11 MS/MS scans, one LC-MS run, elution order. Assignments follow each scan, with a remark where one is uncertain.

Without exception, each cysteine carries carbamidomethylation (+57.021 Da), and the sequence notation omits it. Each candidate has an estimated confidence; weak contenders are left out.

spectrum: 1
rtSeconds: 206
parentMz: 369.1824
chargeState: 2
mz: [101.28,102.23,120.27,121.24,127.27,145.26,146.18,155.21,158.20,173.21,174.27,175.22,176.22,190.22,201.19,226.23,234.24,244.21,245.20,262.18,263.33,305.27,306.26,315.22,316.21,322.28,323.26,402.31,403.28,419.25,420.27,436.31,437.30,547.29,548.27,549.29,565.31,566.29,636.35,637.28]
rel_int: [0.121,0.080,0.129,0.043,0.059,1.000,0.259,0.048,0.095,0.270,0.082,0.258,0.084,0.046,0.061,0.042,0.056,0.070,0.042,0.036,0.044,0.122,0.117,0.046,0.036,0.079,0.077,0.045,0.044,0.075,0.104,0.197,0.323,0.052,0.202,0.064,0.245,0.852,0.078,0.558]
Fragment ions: -
Candidate peptides: unknown

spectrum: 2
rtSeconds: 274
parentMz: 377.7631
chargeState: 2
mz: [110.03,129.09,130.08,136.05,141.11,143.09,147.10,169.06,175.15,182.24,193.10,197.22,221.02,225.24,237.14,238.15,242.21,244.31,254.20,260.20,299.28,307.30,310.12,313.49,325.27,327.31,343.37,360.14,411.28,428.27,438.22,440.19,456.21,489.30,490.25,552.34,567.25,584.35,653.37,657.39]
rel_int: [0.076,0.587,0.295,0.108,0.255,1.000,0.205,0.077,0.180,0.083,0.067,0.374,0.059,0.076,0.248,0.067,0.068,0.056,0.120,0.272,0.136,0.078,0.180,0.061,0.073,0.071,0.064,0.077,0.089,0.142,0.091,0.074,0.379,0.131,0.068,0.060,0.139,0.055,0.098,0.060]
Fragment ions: y1-H2O = 129.09; a2 = 143.09; y1 = 147.10; y2 = 244.31; b3 = 299.28; y4 = 456.21; y5 = 584.35
Candidate peptides: {"GLKVLPK": 0.55, "KLGIVPK": 0.05}
Different peptides fit this precursor.

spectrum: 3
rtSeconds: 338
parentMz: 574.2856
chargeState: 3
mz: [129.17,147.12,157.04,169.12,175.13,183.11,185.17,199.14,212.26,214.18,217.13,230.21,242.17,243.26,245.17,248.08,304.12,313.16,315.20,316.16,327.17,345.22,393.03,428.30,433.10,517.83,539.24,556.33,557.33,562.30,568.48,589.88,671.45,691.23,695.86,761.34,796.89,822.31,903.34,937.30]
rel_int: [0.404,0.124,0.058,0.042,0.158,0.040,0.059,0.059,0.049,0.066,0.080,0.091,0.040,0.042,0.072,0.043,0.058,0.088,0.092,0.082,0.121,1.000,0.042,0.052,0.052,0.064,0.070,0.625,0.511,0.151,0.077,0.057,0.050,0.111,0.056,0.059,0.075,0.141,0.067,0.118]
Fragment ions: y1 = 175.13; b2-NH3 = 183.11; y3++ = 217.13; y2 = 304.12; b3 = 313.16; b6-H2O++ = 327.17; y3 = 433.10; y4 = 562.30; y9++ = 589.88; b6 = 671.45; y5 = 691.23; y11-H2O++ = 695.86; y12++ = 761.34; y13++ = 796.89; y6 = 822.31; y7 = 937.30
Candidate peptides: {"KALETKLDMEEEER": 0.99}
Modified residues: none
Calculated mass: 1719.8349 Da
Precursor mass error: +0.0 ppm
Bond coverage: 12 of 13
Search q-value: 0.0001
Residues the ladder does not order: E4-T5

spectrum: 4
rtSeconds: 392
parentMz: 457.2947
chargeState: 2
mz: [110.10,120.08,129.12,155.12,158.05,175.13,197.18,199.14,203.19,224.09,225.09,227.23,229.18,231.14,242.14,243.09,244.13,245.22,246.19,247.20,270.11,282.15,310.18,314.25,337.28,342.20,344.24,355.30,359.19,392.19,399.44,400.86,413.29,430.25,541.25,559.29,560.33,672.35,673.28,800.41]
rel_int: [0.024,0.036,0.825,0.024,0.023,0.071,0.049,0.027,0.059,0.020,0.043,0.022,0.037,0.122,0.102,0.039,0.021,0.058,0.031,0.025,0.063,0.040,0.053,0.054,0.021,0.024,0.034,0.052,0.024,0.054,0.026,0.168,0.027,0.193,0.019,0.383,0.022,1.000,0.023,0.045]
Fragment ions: y1-NH3 = 158.05; y1 = 175.13; b2-H2O = 224.09; b2-NH3 = 225.09; y2-NH3 = 229.18; b2 = 242.14; b3-H2O = 337.28; y3-NH3 = 342.20; b3 = 355.30; y3 = 359.19; y7++ = 400.86; y4-NH3 = 413.29; y4 = 430.25; y5-H2O = 541.25; y5 = 559.29; y5 isotope = 560.33; y6 = 672.35; y6 isotope = 673.28; y7 = 800.41
Candidate peptides: {"LKLEAIAR": 0.99}
Modified residues: none
Calculated mass: 912.5757 Da
Precursor mass error: -0.9 ppm
Bond coverage: 6 of 7
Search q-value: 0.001
Residues the ladder does not order: I6-A7

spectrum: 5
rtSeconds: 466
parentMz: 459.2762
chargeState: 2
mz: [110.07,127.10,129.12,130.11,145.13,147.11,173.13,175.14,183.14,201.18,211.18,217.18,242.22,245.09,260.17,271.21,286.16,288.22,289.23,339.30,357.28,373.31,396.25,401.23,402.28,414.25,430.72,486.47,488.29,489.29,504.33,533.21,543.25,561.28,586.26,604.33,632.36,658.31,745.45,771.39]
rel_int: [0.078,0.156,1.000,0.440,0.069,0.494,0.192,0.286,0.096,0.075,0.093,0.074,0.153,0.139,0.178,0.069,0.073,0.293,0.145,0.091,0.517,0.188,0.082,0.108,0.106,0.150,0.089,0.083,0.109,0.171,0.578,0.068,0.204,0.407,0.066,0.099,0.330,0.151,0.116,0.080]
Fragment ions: y1-H2O = 129.12; a2 = 145.13; y1 = 147.11; b2 = 173.13; y2-H2O = 242.22; y2 = 260.17; b3 = 286.16; y3-H2O = 339.30; y3 = 357.28; y6++ = 373.31; b4-H2O = 396.25; b4 = 414.25; y7++ = 430.72; y4 = 504.33; a5 = 533.21; b5-H2O = 543.25; b5 = 561.28; y5 = 632.36; b6 = 658.31; y6 = 745.45; b7 = 771.39
Candidate peptides: {"GDLKFPLK": 0.99}
Modified residues: none
Calculated mass: 916.5382 Da
Precursor mass error: -0.4 ppm
Bond coverage: 7 of 7
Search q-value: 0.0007
Residues the ladder does not order: none

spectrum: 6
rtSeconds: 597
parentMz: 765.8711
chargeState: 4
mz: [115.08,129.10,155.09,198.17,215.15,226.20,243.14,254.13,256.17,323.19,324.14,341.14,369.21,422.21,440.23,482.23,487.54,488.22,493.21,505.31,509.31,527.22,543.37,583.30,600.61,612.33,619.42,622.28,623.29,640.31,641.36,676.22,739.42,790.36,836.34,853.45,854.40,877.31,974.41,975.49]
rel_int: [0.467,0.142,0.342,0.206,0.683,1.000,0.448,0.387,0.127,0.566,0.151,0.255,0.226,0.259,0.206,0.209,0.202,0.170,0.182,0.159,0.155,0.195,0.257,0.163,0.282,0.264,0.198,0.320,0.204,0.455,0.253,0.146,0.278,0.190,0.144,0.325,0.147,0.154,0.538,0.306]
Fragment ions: -
Candidate peptides: not identified

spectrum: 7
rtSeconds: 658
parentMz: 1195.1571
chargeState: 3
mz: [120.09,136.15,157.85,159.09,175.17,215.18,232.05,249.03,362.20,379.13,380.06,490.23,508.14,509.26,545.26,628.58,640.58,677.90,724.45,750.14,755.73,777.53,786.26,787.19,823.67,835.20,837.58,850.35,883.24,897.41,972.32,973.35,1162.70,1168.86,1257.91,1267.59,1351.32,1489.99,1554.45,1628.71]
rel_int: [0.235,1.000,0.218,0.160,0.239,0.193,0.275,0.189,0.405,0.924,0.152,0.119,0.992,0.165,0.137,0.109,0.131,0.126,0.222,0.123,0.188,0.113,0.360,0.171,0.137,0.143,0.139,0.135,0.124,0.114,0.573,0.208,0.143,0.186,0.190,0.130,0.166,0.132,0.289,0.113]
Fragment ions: -
Candidate peptides: unassigned

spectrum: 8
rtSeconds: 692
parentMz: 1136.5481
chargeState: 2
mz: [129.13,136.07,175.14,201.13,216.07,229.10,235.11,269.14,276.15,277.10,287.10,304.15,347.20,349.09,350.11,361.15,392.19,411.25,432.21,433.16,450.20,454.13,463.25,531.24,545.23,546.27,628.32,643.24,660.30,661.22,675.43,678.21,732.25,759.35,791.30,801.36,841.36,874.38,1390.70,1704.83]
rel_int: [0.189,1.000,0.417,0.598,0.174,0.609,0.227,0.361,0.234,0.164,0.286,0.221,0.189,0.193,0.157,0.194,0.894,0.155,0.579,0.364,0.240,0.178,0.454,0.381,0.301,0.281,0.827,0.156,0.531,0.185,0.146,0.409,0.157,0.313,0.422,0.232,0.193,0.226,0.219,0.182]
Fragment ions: -
Candidate peptides: no reliable match

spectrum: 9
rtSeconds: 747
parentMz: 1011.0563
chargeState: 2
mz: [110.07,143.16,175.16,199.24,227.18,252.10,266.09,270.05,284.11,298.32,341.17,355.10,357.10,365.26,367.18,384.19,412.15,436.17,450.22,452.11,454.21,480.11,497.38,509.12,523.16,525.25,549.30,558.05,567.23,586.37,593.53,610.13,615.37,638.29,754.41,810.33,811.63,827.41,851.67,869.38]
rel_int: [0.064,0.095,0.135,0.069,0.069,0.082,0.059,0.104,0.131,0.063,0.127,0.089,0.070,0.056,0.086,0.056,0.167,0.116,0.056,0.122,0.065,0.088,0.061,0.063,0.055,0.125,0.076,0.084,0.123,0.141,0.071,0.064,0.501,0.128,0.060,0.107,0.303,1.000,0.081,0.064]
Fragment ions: y1 = 175.16; a2 = 199.24; b2 = 227.18; b3-H2O = 266.09; b3 = 284.11; y3-NH3 = 357.10; b6-H2O = 549.30; b6 = 567.23; y6 = 615.37; b7 = 638.29; y15-H2O++ = 754.41; y8-NH3 = 810.33; y8 = 827.41; y17++ = 869.38
Candidate peptides: {"LLGPDAAINLTDPDGALAKR": 0.90}
Modified residues: none
Calculated mass: 2020.0953 Da
Precursor mass error: +1.4 ppm
Bond coverage: 7 of 19
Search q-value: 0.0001
Residues the ladder does not order: P4-A6, I8-D12, P13-D14, G15-K19

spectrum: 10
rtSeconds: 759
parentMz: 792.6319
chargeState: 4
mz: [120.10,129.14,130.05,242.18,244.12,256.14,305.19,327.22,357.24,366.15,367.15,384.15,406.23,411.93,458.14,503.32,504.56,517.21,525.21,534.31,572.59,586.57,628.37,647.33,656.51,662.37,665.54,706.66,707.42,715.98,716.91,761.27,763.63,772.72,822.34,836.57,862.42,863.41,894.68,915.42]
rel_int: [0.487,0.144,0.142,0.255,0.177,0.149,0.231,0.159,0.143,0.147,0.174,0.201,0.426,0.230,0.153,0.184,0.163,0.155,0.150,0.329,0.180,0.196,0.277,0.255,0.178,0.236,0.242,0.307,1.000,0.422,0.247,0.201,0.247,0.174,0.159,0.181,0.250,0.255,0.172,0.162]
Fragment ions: -
Candidate peptides: unidentified

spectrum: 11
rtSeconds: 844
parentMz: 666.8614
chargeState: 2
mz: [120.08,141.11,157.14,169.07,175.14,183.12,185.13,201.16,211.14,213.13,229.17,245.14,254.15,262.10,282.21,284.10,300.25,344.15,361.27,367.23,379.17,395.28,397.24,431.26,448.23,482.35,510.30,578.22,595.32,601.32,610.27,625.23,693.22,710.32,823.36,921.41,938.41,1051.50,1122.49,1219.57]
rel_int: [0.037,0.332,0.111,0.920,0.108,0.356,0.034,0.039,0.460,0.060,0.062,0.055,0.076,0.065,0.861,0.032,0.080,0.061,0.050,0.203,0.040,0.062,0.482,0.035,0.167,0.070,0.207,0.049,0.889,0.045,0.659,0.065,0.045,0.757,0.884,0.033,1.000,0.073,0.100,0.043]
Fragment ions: y1-H2O = 157.14; y1 = 175.14; y2-NH3 = 245.14; y2 = 262.10; y10-H2O++ = 601.32; y10++ = 610.27; y10 = 1219.57
Candidate peptides: {"LRENRSLAMSR": 0.35, "LSALPKQDEFGK": 0.20}
Different peptides fit this precursor.

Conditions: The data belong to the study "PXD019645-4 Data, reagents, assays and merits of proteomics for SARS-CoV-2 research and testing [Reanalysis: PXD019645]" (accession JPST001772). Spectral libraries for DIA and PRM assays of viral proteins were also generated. Protease used: trypsin. Instrument of acquisition: Orbitrap Fusion Lumos. Fragment tolerance: 0.5 m/z.